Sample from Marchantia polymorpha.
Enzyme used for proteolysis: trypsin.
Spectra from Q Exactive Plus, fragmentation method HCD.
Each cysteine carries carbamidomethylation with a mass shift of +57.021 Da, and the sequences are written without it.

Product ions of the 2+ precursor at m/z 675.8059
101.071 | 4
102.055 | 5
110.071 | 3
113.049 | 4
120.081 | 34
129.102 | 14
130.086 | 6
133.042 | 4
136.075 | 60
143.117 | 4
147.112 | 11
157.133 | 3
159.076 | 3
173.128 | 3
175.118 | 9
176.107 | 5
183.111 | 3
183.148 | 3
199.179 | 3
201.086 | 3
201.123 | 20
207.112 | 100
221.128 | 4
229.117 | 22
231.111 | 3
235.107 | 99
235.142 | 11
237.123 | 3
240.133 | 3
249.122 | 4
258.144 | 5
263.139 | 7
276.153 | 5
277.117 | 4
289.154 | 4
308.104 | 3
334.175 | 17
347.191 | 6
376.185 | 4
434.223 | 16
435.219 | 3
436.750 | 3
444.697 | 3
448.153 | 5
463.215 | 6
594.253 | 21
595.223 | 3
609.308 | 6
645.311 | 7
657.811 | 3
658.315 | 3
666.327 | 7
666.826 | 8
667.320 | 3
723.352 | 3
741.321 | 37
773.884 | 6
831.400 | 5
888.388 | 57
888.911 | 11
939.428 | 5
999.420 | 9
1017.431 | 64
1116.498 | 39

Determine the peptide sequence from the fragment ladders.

Precursor: m/z 675.8059; charge: 2+; neutral mass: 1349.597 Da.

The y series goes from the C-terminus, and its starting value is water plus a proton (19.018):
y1 147.112: +128.094 = K
y2 276.153: +129.041 = E
y3 347.191: +71.038 = A
y4 434.223: +87.032 = S
y5 594.253: +160.030 = C(+57.02)
y6 741.321: +147.068 = F
y7 888.388: +147.067 = F
y8 1017.431: +129.043 = E
y9 1116.498: +99.067 = V
MH+ minus the last y ion: 234.11 = maybe A + Y, or F + S, or H + P; order not shown

b ladder from the N-terminus, baseline proton = 1.007:
b2 235.107: +234.100 = maybe A + Y, or F + S, or H + P; order not shown
b3 334.175: +99.068 = V
b4 463.215: +129.040 = E

From these steps alone: <gap 234.100>VEFFCSAEK.

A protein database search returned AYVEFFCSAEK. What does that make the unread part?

234.100 Da is AY, whose residues add up to 234.100.
Peptide mass: 1349.596 Da (calculated).

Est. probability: 0.99
Explained peaks:
102.055,Imm-E
120.081,Imm-F
129.102,y1-H2O
130.086,y1-NH3
133.042,Imm-C(cam)
136.075,Imm-Y
147.112,y1
159.076,int. SA
201.086,int. AE
201.123,int. VE-CO
207.112,a2
229.117,int. VE
235.107,b2
235.142,int. YV-CO
249.122,int. EF-CO
258.144,y2-H2O
263.139,int. YV
276.153,y2
277.117,int. EF
308.104,int. FC
334.175,b3
347.191,y3
376.185,int. VEF
434.223,y4
435.219,a4
444.697,y7^2
463.215,b4
594.253,y5
741.321,y6
888.388,y7
999.420,y8-H2O
1017.431,y8
1116.498,y9